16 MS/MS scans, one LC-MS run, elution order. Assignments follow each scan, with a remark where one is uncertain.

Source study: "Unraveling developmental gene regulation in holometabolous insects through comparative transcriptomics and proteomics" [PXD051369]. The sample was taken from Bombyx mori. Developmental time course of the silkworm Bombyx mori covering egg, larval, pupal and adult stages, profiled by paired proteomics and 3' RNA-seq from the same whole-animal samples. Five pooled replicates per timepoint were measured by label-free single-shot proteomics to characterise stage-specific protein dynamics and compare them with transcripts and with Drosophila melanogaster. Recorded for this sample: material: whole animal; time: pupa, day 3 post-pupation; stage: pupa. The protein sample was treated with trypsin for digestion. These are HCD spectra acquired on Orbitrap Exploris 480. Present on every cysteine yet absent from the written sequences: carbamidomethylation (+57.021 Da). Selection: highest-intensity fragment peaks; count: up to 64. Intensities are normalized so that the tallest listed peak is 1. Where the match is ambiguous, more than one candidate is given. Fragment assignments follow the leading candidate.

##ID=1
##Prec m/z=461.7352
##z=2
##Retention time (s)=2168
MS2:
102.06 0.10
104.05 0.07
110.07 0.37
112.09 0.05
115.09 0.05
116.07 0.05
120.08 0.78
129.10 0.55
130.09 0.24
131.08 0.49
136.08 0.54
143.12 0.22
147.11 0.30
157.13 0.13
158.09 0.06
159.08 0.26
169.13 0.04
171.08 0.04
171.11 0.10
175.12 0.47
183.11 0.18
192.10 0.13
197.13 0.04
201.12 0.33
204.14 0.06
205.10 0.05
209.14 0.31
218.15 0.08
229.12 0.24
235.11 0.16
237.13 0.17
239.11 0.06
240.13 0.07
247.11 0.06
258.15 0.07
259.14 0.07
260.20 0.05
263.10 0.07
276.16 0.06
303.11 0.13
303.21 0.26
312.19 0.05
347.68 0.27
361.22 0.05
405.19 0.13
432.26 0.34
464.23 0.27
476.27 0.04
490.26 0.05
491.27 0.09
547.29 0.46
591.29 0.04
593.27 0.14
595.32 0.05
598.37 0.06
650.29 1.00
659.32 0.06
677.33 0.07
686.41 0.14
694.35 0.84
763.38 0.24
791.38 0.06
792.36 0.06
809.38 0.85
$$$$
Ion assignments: imm(E) (102.06) | imm(R-17) (112.09) | imm(F) (120.08) | y1-17 (158.09) | y1 (175.12) | a2 (201.12) | b2 (229.12) | int(DF-28) (235.11) | int(EK-18) (240.13) | int(EK) (258.15) | int(DF) (263.10) | y2 (303.21) | y5^2 (347.68) | y6^2 (405.19) | y3 (432.26) | y4 (547.29) | y5-17 (677.33) | y5 (694.35) | y6-17 (792.36) | y6 (809.38)
Rank 1: LDFDEKR
Reliability: 99%
Chemical formula: C40H63N11O14
Calculated mass: 921.4556 Da
Cleavages seen: 6 of 6
Species: Bombyx mori

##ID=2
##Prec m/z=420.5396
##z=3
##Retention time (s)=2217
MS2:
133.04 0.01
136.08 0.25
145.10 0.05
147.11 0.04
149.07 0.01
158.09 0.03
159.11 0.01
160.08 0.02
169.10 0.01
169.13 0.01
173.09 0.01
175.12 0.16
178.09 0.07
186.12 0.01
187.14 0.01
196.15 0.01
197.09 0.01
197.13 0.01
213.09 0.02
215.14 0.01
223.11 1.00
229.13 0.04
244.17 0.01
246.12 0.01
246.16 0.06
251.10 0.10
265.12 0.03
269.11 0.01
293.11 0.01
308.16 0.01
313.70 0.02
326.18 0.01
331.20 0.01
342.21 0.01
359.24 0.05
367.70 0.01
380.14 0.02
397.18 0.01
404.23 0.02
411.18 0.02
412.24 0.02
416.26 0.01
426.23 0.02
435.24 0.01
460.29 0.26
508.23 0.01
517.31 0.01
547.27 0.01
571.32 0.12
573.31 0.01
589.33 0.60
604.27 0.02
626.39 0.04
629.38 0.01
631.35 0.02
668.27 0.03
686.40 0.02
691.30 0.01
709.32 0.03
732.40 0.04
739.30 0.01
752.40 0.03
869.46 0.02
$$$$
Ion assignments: y1-17 (158.09) | y1 (175.12) | y3 (404.23) | y7-18^2 (426.23) | y7^2 (435.24) | y4 (517.31) | y5 (631.35) | y6 (732.40) | y7 (869.46)
Rank 1: MQMHTNLTQR
Reliability: 90%
Chemical formula: C50H86N18O16S2
Calculated mass: 1258.5911 Da
Cleavages seen: 6 of 9
Species: Bombyx mori

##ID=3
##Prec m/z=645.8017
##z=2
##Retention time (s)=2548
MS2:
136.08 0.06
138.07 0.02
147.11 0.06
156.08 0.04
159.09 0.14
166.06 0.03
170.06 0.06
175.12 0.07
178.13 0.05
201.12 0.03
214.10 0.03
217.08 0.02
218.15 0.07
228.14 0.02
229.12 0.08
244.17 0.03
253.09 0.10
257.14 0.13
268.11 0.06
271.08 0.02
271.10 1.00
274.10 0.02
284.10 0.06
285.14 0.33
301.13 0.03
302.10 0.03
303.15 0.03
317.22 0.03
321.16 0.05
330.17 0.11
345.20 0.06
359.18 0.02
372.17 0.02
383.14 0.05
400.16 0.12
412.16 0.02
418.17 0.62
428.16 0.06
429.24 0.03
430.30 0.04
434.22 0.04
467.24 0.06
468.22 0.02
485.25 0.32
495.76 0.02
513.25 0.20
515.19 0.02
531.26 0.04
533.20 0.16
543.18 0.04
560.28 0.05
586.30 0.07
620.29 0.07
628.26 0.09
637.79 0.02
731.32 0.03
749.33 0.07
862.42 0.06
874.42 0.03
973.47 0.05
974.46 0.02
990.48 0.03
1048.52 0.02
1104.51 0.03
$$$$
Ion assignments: y1 (147.11) | imm(W) (159.09) | b2-17 (284.10) | b2 (301.13) | b3-17 (412.16) | y4 (434.22) | y6 (620.29) | y7-18 (731.32) | y7 (749.33) | y8 (862.42) | y9 (990.48) | y10 (1104.51)
Rank 1: WNQLEGEGTEK
Reliability: 90%
Chemical formula: C55H83N15O21
Calculated mass: 1289.5888 Da
Cleavages seen: 7 of 10
Species: Bombyx mori

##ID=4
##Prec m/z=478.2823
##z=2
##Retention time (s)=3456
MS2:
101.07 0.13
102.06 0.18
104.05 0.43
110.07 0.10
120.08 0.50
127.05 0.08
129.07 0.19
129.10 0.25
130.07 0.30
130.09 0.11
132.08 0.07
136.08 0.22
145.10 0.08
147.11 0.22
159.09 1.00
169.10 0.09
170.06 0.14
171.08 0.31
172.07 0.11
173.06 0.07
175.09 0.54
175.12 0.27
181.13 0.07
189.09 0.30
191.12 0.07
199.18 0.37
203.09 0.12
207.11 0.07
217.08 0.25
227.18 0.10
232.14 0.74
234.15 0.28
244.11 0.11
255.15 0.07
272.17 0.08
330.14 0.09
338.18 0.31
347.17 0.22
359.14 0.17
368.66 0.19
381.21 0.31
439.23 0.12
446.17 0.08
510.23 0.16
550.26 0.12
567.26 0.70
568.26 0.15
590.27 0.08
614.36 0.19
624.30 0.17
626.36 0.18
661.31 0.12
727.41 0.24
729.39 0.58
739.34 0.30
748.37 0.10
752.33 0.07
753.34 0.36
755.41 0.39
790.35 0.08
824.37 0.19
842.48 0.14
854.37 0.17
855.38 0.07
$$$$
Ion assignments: imm(Q) (101.07) | y1 (175.12) | a2 (199.18) | b2 (227.18) | y2-17 (255.15) | y2 (272.17) | y5 (614.36) | y6 (729.39) | y7 (842.48)
Rank 1: LLDTIQPR
Reliability: 90%
Chemical formula: C42H74N12O13
Calculated mass: 954.5498 Da
Cleavages seen: 5 of 7

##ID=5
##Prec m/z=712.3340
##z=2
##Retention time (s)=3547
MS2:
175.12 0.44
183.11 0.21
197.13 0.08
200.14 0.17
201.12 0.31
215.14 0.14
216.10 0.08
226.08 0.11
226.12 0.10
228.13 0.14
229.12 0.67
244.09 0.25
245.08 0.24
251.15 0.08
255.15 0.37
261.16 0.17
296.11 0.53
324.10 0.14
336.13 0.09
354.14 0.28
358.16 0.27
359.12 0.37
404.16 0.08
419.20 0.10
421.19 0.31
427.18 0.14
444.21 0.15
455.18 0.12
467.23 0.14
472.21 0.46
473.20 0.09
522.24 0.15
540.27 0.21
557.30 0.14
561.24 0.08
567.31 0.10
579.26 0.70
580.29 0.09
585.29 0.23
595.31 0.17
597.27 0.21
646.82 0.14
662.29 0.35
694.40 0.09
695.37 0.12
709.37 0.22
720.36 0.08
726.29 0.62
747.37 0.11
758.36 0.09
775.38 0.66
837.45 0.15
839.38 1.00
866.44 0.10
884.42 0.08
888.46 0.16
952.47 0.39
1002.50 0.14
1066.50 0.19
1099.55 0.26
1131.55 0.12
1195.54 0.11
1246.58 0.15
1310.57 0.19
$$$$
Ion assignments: int(NI-28) (200.14) | a2 (201.12) | int(EN-28) (216.10) | int(EN-18) (226.08) | int(NI) (228.13) | b2 (229.12) | int(EN) (244.09) | int(DE) (245.08) | y2 (261.16) | b3 (358.16) | int(DEN) (359.12) | y3-17 (404.16) | y3 (421.19) | a4 (444.21) | b4-17 (455.18) | b4 (472.21) | y4 (522.24) | a5 (557.30) | y5-18 (561.24) | y5 (579.26) | b5 (585.29) | y6-64 (662.29) | y6 (726.29) | y7-64 (775.38) | y7 (839.38) | b8-18 (884.42) | y8-64 (888.46) | y8 (952.47) | y9-64 (1002.50) | y9 (1066.50) | y10-64 (1131.55) | y10 (1195.54) | y11-64 (1246.58) | y11 (1310.57)
Rank 1: IDENILM[Oxidation]GTCNK
Reliability: 99%
Chemical formula: C57H98N16O22S2
Calculated mass: 1422.6483 Da
Cleavages seen: 10 of 11

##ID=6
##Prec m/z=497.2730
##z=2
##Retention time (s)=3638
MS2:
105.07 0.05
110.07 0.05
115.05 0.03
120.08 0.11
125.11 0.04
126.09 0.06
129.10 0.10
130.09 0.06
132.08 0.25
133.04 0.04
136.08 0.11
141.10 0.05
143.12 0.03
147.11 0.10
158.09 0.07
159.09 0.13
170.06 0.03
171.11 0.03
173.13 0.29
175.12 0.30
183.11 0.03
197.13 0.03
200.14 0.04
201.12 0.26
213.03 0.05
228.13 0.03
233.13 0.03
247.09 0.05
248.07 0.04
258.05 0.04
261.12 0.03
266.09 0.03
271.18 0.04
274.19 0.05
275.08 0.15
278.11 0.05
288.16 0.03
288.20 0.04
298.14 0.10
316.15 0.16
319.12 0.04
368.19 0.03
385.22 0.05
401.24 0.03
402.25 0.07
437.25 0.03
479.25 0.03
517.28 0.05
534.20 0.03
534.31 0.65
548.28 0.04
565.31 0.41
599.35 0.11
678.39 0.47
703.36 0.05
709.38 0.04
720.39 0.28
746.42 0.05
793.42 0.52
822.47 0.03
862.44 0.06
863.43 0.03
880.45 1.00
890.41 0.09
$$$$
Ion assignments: imm(Y) (136.08) | y1-17 (158.09) | a2 (173.13) | y1 (175.12) | b2-18 (183.11) | int(NI-28) (200.14) | b2 (201.12) | int(NI) (228.13) | y2-17 (271.18) | int(YN) (278.11) | a3 (288.16) | y2 (288.20) | b3-18 (298.14) | b3 (316.15) | y3-17 (385.22) | y3 (402.25) | y4-17 (548.28) | y4 (565.31) | y5 (678.39) | y6 (793.42) | y7-18 (862.44) | y7-17 (863.43) | y7 (880.45)
Rank 1: ISDIYNIR
Reliability: 99%
Chemical formula: C44H72N12O14
Calculated mass: 992.5291 Da
Cleavages seen: 7 of 7
Species: Bombyx mori

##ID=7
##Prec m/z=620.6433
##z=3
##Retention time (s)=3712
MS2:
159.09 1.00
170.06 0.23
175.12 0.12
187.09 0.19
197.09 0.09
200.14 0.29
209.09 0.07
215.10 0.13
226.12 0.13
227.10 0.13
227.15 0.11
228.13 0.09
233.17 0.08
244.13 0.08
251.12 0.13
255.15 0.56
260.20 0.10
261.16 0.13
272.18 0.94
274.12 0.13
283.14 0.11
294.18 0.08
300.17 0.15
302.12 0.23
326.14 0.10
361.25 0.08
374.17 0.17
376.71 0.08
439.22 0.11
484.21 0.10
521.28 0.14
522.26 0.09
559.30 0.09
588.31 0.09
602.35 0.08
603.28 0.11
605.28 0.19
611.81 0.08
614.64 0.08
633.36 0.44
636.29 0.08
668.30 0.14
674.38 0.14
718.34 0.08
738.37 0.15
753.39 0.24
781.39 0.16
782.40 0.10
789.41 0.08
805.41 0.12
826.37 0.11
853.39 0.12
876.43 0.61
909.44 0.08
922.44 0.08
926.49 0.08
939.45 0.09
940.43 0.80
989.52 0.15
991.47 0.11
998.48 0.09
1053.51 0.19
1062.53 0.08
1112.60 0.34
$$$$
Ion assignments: b4^2 (251.12) | y2 (260.20) | b4-17 (484.21) | b12-18^2 (605.28) | precursor-18^3 (614.64) | y5 (633.36) | b6-17 (668.30) | b7-17 (781.39) | y7 (805.41) | b9-17 (909.44) | y9 (991.47)
Rank 1: QESRPSIAGEGDPEFIK
Reliability: 90%
Chemical formula: C80H126N22O29
Calculated mass: 1858.9061 Da
Cleavages seen: 5 of 16
Species: Bombyx mori
Another precursor seems to contribute: WLSDTEM[Oxidation]TLK, 2+, precursor 620.30. Ions: b2 (300.17) | y3 (361.25) | b5 (603.28) | y6 (738.37) | y7 (853.39) | y8 (940.43) | y9 (1053.51)

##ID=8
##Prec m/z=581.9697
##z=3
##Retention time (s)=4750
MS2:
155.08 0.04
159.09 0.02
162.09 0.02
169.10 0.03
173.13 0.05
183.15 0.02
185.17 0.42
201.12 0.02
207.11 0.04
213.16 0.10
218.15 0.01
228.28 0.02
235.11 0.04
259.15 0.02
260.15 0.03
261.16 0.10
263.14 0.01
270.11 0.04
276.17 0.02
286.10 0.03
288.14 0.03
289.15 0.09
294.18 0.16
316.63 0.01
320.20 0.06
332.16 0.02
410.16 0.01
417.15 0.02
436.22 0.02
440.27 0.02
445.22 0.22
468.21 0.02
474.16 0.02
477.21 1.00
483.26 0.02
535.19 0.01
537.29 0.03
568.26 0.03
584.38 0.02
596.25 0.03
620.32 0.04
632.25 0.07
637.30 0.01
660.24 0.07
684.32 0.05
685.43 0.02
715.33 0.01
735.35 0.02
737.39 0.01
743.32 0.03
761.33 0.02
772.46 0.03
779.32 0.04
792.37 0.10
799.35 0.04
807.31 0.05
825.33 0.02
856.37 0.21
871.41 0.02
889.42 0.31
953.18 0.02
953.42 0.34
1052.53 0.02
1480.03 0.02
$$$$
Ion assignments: y2-17 (201.12) | a2 (207.11) | y2 (218.15) | b2 (235.11) | y6 (584.38) | b6 (637.30) | y7 (685.43) | y8 (772.46)
Rank 1: YAAPAYATYSTGPLVAK
Reliability: 90%
Chemical formula: C82H122N18O24
Calculated mass: 1742.8879 Da
Cleavages seen: 6 of 16

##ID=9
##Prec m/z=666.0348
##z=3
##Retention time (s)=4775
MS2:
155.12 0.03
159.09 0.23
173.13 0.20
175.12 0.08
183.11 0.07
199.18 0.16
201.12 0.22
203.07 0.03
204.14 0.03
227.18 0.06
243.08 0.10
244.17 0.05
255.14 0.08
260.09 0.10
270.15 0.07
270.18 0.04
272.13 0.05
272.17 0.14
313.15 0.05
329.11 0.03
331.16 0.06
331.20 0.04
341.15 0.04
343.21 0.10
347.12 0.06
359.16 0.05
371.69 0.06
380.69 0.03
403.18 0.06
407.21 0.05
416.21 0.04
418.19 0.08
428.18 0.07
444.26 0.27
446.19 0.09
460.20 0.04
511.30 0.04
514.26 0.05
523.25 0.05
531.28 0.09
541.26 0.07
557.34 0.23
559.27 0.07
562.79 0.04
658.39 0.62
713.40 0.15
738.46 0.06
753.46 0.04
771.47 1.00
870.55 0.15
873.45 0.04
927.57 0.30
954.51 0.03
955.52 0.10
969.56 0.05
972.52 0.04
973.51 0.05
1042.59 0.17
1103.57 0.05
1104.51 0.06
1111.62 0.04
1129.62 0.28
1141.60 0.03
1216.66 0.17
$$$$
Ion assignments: y3 (331.20) | b7-18^2 (371.69) | b7^2 (380.69) | b8-18^2 (407.21) | b8^2 (416.21) | b10^2 (514.26) | b11^2 (562.79) | y9 (969.56)
Rank 1: HVIDAHSAPVPSVLEIPSK
Reliability: 55%
Another precursor seems to contribute: LSSDGVLTITAPR, 2+, precursor 665.37. Ions: y1 (175.12) | b2 (201.12) | y2 (272.17) | y3 (343.21) | b4 (403.18) | y4 (444.26) | b5 (460.20) | y5 (557.34) | y6 (658.39) | y7 (771.47) | y8 (870.55) | y9 (927.57) | y10 (1042.59) | y11 (1129.62) | y12 (1216.66)

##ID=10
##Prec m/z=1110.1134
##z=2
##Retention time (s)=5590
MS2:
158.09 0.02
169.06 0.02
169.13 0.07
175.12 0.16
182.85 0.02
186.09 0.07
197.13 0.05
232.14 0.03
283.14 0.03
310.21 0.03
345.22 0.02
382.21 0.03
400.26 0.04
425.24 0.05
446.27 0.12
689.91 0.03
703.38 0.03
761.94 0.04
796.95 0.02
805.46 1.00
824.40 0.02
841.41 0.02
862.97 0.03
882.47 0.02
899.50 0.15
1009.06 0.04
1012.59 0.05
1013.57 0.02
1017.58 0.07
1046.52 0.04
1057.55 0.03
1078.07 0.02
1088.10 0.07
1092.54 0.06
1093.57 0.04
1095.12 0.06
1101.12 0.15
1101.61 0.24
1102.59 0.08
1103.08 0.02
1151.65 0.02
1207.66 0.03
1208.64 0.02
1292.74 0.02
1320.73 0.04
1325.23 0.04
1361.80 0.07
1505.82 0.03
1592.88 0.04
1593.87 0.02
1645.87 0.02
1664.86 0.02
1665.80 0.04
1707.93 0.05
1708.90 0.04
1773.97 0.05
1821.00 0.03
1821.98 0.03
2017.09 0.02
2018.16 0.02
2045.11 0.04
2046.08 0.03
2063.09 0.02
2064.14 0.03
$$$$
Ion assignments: a2 (158.09) | b2-17 (169.06) | int(PV-28) (169.13) | y1 (175.12) | b2 (186.09) | int(PV) (197.13) | y2 (232.14) | b3 (283.14) | int(PVL) (310.21) | y3 (345.22) | b4 (382.21) | int(PVLD) (425.24) | y4 (446.27) | y13^2 (689.91) | y7 (703.38) | y15^2 (761.94) | y16-17^2 (796.95) | y16^2 (805.46) | b9 (841.41) | y17^2 (862.97) | y9-17 (882.47) | y9 (899.50) | y20-17^2 (1009.06) | y10 (1012.59) | y20^2 (1017.58) | precursor-18^2 (1101.12) | precursor-17^2 (1101.61) | y11-17 (1151.65) | b12 (1207.66) | a13 (1292.74) | b13 (1320.73) | y13-17 (1361.80) | y16-17 (1592.88) | y18-17 (1821.00) | b21 (2045.11)
Rank 1: GQPVLDSGSPIRIPVGAETLGR
Reliability: 99%
Chemical formula: C96H163N29O31
Calculated mass: 2218.2070 Da
Cleavages seen: 14 of 21

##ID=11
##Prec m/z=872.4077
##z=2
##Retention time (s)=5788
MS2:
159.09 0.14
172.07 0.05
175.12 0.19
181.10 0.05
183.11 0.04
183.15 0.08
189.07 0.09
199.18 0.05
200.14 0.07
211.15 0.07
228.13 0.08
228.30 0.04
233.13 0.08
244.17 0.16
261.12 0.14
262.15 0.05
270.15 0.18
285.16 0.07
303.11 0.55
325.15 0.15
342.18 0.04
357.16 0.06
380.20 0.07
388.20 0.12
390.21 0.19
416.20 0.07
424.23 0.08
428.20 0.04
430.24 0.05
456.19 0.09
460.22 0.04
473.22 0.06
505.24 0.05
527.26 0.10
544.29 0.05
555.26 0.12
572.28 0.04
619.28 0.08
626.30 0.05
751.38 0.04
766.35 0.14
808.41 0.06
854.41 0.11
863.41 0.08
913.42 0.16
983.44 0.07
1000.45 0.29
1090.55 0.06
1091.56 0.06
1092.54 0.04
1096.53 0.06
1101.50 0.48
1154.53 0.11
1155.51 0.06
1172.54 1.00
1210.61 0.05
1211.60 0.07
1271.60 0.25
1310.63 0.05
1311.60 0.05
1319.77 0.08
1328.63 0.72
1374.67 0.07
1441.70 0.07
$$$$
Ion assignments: int(GN) (172.07) | y1 (175.12) | b2 (189.07) | int(NL-28) (200.14) | int(NL) (228.13) | int(GNL) (285.16) | b3 (303.11) | int(GNLG) (342.18) | a4 (388.20) | y3 (390.21) | b4 (416.20) | b5-17 (456.19) | b5 (473.22) | y4 (505.24) | b6-17 (555.26) | y5 (619.28) | b7-17 (626.30) | y6 (766.35) | precursor-18^2 (863.41) | y7 (913.42) | y8 (1000.45) | y9 (1101.50) | y10-18 (1154.53) | y10-17 (1155.51) | y10 (1172.54) | y11 (1271.60) | y12-18 (1310.63) | y12-17 (1311.60) | y12 (1328.63) | y13 (1441.70)
Rank 1: MGNLGVATSFFNDTNR
Reliability: 99%
Chemical formula: C74H114N22O25S
Calculated mass: 1742.8046 Da
Cleavages seen: 13 of 15

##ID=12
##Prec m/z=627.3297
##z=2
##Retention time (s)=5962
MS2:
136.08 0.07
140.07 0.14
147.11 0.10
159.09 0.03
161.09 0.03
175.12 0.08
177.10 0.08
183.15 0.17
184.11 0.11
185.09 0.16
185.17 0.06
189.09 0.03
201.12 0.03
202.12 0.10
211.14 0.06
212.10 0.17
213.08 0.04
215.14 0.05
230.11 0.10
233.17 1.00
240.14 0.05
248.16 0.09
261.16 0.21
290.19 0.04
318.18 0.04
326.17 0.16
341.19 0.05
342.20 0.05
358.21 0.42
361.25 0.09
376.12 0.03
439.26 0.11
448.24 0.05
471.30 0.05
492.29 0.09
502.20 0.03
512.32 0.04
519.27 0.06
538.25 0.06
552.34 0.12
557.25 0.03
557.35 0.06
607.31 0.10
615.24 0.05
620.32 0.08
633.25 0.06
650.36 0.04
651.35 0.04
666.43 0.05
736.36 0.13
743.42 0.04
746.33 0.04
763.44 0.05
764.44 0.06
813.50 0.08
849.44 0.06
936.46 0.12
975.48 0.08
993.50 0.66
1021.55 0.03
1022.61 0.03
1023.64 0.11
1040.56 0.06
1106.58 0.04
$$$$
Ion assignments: y1 (147.11) | int(SI) (201.12) | int(LT) (215.14) | a2 (233.17) | y2 (248.16) | b2 (261.16) | a3 (290.19) | b3 (318.18) | y3 (361.25) | int(EDM) (376.12) | y4 (492.29) | y5 (607.31) | y6 (736.36) | y7 (849.44) | y8 (936.46) | y9-18 (975.48) | y9 (993.50) | y10 (1106.58)
Rank 1: FIGSIEDMLTK
Reliability: 99%
Chemical formula: C56H92N12O18S
Calculated mass: 1252.6373 Da
Cleavages seen: 10 of 10
Species: Bombyx mori

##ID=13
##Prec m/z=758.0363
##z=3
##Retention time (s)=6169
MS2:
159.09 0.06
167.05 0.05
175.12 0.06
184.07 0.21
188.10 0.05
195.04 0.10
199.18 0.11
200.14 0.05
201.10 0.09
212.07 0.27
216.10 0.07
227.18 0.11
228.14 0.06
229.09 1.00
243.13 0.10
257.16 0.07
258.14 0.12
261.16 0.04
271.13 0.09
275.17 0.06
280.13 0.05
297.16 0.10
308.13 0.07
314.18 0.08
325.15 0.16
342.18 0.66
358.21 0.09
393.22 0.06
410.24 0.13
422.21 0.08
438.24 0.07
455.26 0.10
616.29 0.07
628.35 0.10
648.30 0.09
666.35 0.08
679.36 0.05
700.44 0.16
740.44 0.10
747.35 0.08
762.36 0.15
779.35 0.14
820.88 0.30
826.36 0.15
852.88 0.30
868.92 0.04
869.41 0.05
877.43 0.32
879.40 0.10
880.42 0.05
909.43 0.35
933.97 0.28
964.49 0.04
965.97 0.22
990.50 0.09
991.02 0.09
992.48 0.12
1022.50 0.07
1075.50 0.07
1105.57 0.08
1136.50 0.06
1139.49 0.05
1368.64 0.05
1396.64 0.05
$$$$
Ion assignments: int(LL-28) (199.18) | int(NL-28) (200.14) | a2 (201.10) | b2-17 (212.07) | int(LL) (227.18) | int(NL) (228.14) | b2 (229.09) | y2-18 (257.16) | y2-17 (258.14) | int(LF) (261.16) | y2 (275.17) | a3 (314.18) | b3-17 (325.15) | b3 (342.18) | y3-64 (358.21) | y3 (422.21) | b4-17 (438.24) | b4 (455.26) | y10^2 (648.30) | y12-64^2 (747.35) | y6-64 (762.36) | y12^2 (779.35) | y13-64^2 (820.88) | y6 (826.36) | y13^2 (852.88) | y14-64^2 (877.43) | y14^2 (909.43) | y15-64^2 (933.97) | y15^2 (965.97) | y16^2 (1022.50) | y9-64 (1075.50) | y9 (1139.49)
Rank 1: NNLLLFFDRPSEPCFM[Oxidation]QK
Reliability: 99%
Chemical formula: C102H154N26O29S2
Calculated mass: 2271.0816 Da
Cleavages seen: 10 of 17

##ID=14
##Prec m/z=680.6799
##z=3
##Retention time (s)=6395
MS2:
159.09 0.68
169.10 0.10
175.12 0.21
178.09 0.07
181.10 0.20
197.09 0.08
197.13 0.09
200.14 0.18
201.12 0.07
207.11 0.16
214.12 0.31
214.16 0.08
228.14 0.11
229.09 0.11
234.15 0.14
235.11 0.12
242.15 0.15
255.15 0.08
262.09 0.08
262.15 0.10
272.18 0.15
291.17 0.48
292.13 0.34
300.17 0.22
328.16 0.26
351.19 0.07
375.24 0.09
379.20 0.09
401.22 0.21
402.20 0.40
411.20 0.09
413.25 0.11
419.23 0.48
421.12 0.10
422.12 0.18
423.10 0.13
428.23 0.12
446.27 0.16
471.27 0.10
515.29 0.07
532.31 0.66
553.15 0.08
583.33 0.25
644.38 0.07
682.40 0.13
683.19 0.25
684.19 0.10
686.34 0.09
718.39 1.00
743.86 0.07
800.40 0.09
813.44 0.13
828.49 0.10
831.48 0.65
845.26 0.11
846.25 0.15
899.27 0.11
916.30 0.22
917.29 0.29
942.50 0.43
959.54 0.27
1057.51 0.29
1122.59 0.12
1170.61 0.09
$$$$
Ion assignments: y1 (175.12) | b2-17 (197.09) | b2 (214.12) | y2 (262.15) | a3 (300.17) | b3 (328.16) | y3 (375.24) | y4 (446.27) | y5 (583.33) | y6 (682.40) | y12^2 (686.34) | y13^2 (743.86) | y14^2 (800.40) | y7 (813.44) | y9 (1057.51) | y10 (1170.61)
Rank 1: VNNILDSNLDEMVHAISR
Reliability: 99%
Chemical formula: C85H142N26O30S
Calculated mass: 2039.0106 Da
Cleavages seen: 14 of 17
Species: Bombyx mori
Another precursor seems to contribute: M[Oxidation]NCMEYAYQLWLQGSK, 3+, precursor 679.97. Ions: y2 (234.15) | b2 (262.09) | y3 (291.17) | y4 (419.23) | b3 (422.12) | y5 (532.31) | b4 (553.15) | y6 (718.39) | y7 (831.48) | b6 (845.26) | b7 (916.30) | y8 (959.54) | y9 (1122.59)

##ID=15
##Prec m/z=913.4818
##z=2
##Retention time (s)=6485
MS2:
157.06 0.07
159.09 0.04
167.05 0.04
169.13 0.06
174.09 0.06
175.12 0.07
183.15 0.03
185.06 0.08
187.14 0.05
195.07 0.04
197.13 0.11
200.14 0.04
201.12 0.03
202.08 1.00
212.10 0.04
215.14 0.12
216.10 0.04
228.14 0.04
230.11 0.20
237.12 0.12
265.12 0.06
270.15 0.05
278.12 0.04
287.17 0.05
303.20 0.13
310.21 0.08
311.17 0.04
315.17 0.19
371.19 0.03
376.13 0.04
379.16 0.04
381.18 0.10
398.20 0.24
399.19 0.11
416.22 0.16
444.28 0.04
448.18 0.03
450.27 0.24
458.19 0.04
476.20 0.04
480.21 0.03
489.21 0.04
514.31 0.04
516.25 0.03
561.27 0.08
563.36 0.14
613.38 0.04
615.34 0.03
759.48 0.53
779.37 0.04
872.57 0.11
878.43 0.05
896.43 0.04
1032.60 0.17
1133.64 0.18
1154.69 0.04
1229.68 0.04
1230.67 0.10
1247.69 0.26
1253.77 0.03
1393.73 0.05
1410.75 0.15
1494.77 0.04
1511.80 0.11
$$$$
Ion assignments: int(PV-28) (169.13) | a2 (174.09) | b2-17 (185.06) | int(IT-28) (187.14) | int(PV) (197.13) | int(NI-28) (200.14) | b2 (202.08) | int(IT) (215.14) | int(NT) (216.10) | int(NI) (228.14) | int(TY-28) (237.12) | int(TY) (265.12) | int(YN) (278.12) | a3 (287.17) | y3 (303.20) | int(LPV) (310.21) | b3 (315.17) | int(NTC) (376.13) | int(TYN) (379.16) | b4-18 (398.20) | b4-17 (399.19) | b4 (416.22) | y4 (450.27) | int(TYNT) (480.21) | int(NTCL) (489.21) | b5-18 (561.27) | y5 (563.36) | y11-18^2 (615.34) | y7 (759.48) | y8 (872.57) | y9 (1032.60) | y10 (1133.64) | y11-18 (1229.68) | y11-17 (1230.67) | y11 (1247.69) | y12-17 (1393.73) | y12 (1410.75) | y13-17 (1494.77) | y13 (1511.80)
Rank 1: SNITYNTCLPVIFGVK
Reliability: 99%
Chemical formula: C83H132N20O24S
Calculated mass: 1824.9444 Da
Cleavages seen: 11 of 15

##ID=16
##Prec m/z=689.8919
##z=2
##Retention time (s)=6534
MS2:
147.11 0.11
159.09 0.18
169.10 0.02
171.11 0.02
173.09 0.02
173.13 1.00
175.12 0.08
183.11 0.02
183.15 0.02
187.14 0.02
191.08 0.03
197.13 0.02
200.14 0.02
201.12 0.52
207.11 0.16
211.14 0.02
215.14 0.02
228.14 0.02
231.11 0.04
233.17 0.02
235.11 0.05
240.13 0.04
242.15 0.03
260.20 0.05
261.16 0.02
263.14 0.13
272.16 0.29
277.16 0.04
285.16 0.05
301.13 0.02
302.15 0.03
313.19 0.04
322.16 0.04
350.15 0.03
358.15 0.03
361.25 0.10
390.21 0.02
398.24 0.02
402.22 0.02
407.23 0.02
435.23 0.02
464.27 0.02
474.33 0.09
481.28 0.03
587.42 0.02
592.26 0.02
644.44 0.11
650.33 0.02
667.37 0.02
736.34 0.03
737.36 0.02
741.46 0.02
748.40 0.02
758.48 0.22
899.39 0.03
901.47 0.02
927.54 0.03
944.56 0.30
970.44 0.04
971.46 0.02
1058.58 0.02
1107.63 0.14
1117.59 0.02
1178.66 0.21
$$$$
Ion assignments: y1 (147.11) | imm(W) (159.09) | int(GL) (171.11) | a2 (173.13) | b2-18 (183.11) | int(LT-28) (187.14) | int(LT-18) (197.13) | b2 (201.12) | int(AY-28) (207.11) | int(LT) (215.14) | int(AY) (235.11) | y2 (260.20) | b3 (272.16) | int(NGL) (285.16) | int(WN) (301.13) | int(YW-28) (322.16) | int(YW) (350.15) | int(WNG) (358.15) | y3 (361.25) | int(NGLL) (398.24) | a4 (407.23) | b4 (435.23) | y8-17^2 (464.27) | y4 (474.33) | y6 (644.44) | y7-17 (741.46) | y7 (758.48) | y8-17 (927.54) | y8 (944.56) | y9 (1107.63) | y10 (1178.66)
Rank 1: SIAYWNGLLTLK
Reliability: 99%
Chemical formula: C66H103N15O17
Calculated mass: 1377.7656 Da
Cleavages seen: 9 of 11
Species: Bombyx mori